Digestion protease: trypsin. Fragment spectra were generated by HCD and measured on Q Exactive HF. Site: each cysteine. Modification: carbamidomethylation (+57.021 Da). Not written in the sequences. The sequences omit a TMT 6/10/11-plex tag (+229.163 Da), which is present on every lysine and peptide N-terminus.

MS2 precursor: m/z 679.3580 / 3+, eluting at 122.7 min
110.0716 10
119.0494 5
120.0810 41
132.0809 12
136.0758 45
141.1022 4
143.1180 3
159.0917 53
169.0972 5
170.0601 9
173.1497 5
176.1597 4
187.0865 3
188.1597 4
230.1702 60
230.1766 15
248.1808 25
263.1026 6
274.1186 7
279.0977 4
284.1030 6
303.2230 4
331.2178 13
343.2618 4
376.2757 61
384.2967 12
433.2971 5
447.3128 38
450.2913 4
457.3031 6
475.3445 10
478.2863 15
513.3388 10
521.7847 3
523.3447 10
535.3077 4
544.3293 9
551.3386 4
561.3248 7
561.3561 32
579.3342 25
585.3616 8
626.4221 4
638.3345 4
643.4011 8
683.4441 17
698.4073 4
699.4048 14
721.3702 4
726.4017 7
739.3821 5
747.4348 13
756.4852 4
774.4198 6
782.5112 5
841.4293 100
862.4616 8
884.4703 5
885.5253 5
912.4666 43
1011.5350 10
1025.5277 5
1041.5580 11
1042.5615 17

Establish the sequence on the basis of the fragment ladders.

The 3+ precursor at m/z 679.3580 corresponds to a neutral mass of 2035.052 Da.

The y ions, taken from the C-terminus, build up from water plus a proton (19.018):
y1 376.2757: +357.2579 = K(+229.16)
y2 447.3128: +71.0371 = A
y3 561.3561: +114.0433 = N
y4 747.4348: +186.0787 = W
y5 862.4616: +115.0268 = D
y6 1025.5277: +163.0661 = Y
Step from the last y ion to MH+: 1010.53 = residues not identified by this step

For the b series, read from the N-terminus and start from a proton (1.007):
b1 331.2178: +330.2105 = T with the terminal +229.16
b2 478.2863: +147.0685 = F
b3 579.3342: +101.0479 = T
b4 726.4017: +147.0675 = F
b5 841.4293: +115.0276 = D
b6 912.4666: +71.0373 = A
b7 1011.5350: +99.0684 = V

The matched peptide reads TFTFDAVYDWNAK and has a calculated mass of 2035.046 Da.

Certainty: very strong, 99%
Marked peaks:
120.08,immonium F
136.08,immonium Y
159.09,immonium W
230.17,cleaved tag
263.10,int. FD
279.10,int. YD
303.22,a1
331.22,b1
376.28,y1
447.31,y2
450.29,a2
478.29,b2
544.33,y3-17
551.34,a3
561.32,b3-18
561.36,y3
579.33,b3
698.41,a4
726.40,b4
747.43,y4
841.43,b5
862.46,y5
884.47,a6
912.47,b6
1011.54,b7
1025.53,y6